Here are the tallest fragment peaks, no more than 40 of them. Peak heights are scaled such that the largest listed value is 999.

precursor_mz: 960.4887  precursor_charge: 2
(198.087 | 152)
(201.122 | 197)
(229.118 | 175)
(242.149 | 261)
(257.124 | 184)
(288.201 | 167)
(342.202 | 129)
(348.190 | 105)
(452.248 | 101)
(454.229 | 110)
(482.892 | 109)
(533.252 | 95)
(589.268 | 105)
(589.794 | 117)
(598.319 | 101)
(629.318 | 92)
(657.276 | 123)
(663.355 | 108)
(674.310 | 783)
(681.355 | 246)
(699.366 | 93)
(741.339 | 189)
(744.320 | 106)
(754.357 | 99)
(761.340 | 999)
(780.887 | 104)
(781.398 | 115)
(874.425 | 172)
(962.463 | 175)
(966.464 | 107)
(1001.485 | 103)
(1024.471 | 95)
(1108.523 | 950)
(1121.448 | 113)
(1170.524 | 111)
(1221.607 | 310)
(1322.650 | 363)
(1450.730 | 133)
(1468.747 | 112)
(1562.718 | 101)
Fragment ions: 348.19 y3 +SNK, 674.31 y6 +PND, 761.34 y7 +S, 874.43 y8 +I, 1108.52 y10 +FS, 1221.61 y11 +I, 1322.65 y12 +T, 229.12 b2 +EV, 342.20 b3 +I, 598.32 b5 +QQ, 699.37 b6 +T, 744.32 y7-NH3, 780.89 y14-H2O++, 452.25 b4-H2O, 681.36 b6-H2O, 201.12 a2, 242.15 int IQ, 257.12 int QQ
Call: EVIQQTIFSISPNDSNK - high, 99%
Modified residues: none
Elemental formula: C83H134N22O30
Calculated mass: 1918.9636 Da
Error: -0.4 ppm
Share of listed intensity explained: 67%
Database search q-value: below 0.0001

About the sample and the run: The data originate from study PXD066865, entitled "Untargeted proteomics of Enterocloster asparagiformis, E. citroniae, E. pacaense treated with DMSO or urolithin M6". The sample: material: cell lysate; treatment: vehicle (DMSO); time: 4 h. The peptides result from digestion with trypsin. Instrument for these spectra: Orbitrap Fusion.